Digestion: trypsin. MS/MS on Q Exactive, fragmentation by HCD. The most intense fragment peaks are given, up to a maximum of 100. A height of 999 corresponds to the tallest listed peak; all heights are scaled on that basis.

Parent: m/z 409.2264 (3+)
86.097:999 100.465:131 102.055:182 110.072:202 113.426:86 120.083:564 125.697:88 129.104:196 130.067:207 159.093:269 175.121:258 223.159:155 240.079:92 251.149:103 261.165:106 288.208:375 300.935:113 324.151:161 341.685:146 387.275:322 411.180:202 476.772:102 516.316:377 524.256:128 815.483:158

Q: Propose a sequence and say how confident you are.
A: SWHLWEVLR
Reliability: firm, 99%
Next best: none

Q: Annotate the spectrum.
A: 86.10 -> imm L/I, 102.06 -> imm E, 110.07 -> imm H, 159.09 -> imm W, 175.12 -> y1, 288.21 -> y2, 387.28 -> y3, 411.18 -> b3, 476.77 -> y7++, 516.32 -> y4, 524.26 -> b4, 815.48 -> y6